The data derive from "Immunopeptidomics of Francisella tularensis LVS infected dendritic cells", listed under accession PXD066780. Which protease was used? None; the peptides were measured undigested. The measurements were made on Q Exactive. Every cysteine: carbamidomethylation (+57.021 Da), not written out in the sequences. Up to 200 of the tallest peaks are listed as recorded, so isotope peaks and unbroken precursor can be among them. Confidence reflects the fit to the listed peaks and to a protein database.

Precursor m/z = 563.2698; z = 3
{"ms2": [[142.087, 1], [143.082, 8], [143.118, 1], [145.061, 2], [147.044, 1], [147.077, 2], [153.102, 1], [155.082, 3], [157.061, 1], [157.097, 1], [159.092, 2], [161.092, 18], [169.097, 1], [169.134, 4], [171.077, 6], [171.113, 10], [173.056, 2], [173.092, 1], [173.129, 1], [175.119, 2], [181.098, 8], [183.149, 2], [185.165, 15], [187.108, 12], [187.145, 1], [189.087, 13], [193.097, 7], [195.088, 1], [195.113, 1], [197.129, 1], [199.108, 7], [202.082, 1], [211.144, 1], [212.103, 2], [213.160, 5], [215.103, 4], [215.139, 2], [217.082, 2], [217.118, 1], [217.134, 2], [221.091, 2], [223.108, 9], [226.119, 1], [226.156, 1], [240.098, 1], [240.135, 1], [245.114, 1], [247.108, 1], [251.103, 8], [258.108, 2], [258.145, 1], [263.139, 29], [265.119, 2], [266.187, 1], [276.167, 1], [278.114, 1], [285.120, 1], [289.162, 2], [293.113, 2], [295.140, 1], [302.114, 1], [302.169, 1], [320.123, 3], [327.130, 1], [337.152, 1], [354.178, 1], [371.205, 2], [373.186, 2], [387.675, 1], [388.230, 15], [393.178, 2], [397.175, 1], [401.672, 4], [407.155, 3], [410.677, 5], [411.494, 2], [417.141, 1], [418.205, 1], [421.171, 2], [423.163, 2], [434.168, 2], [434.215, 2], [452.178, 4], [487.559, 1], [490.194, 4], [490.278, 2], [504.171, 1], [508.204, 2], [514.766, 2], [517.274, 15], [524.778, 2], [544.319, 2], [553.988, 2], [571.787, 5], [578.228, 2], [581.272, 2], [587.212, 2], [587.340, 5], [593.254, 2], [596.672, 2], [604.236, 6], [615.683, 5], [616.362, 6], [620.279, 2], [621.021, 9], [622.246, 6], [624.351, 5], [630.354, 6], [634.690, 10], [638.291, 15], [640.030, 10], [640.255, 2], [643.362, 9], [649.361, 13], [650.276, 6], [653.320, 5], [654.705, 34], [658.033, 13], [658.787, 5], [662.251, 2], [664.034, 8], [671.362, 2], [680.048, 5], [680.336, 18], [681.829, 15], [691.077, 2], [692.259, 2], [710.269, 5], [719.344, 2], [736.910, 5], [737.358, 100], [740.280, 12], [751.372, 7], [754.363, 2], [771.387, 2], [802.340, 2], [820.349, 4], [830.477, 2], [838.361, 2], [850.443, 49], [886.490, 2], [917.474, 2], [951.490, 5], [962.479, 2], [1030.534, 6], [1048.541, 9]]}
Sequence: TSSYSNPTIGYENRV
Confidence: 0.99
PTMs: none
Theoretical neutral mass: 1686.7849 Da
Explained intensity: 37%
Bonds covered: 8 of 14
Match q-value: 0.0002
Protein match: Galectin-3-binding protein (Lgals3bp, Q07797)
Protein positions: 500-514
Order taken from the database: T1-S2, S3-N6, N13-V15
Ions assigned: [(737.358, "y6"), (850.443, "y7"), (680.336, "y5"), (161.092, "a2"), (517.274, "y4"), (388.230, "y3"), (189.087, "b2"), (1048.541, "y9"), (1030.534, "y9-H2O"), (622.246, "b6-H2O"), (171.077, "b2-H2O"), (951.490, "y8"), (452.178, "int. SYSN"), (820.349, "b8-H2O"), (407.155, "int. YEN"), (258.108, "b3-H2O"), (371.205, "y3-NH3"), (640.255, "b6"), (719.344, "y6-H2O"), (524.778, "y9++"), (421.171, "b4-H2O"), (838.361, "b8"), (508.204, "b5-H2O")]